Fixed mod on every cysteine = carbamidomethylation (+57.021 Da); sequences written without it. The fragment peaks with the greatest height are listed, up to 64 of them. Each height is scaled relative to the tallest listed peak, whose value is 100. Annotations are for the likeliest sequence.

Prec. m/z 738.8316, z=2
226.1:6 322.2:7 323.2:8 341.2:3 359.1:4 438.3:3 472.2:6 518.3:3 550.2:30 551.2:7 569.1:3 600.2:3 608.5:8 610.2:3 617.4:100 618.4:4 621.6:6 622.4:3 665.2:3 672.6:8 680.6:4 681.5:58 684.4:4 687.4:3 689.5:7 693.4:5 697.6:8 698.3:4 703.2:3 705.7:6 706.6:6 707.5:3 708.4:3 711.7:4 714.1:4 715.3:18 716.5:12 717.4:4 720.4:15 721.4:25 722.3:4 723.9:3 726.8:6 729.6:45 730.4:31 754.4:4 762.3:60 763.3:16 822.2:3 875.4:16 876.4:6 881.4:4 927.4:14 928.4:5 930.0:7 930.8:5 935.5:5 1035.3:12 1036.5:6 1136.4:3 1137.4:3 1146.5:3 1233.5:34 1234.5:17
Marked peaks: 550.2: y4, 665.2: y5, 762.3: y6, 875.4: y7, 438.3: y7^2, 1035.3: y8, 518.3: y8^2, 1136.4: y9, 1233.5: y10, 617.4: y10^2, 681.5: y11^2, 341.2: b3, 715.3: b6, 927.4: b8, 608.5: y10-18^2, 226.1: b2-18, 323.2: b3-18, 698.3: b6-17, 729.6: parent-18^2, 551.2: y4+i, 763.3: y6+i, 876.4: y7+i, 928.4: b8+i, 1036.5: y8+i, 1137.4: y9+i, 1234.5: y10+i
First choice: DKPTCLPDSQCR - 99%
Modifications: only the fixed ones; Calculated mass: 1475.6497 Da; Matched intensity: 67%; Bonds covered: 8 of 11; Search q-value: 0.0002; Precursor neutral mass: 1475.649 Da; Order not fixed by the main ion series: S9-R12

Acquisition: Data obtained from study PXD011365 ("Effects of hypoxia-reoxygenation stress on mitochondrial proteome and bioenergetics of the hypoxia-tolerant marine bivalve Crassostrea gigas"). The specimen is from Magallana gigas. The study asks how hypoxia-reoxygenation stress changes mitochondrial function and the mitochondrial proteome and phosphoproteome of the hypoxia-tolerant Pacific oyster. Gill mitochondria from oysters exposed to normoxia (control), 24 h hypoxia, or hypoxia followed by 1 h reoxygenation were analysed. Total mitochondrial proteome (n=3 per condition) and phosphoprotein-enriched fractions (n=5 per condition) were measured. The sample: material: gill mitochondria; extract: phosphoprotein-enriched mitochondrial proteins. Proteins were proteolysed with trypsin. MS2 resolution: low (0.5 m/z tolerance).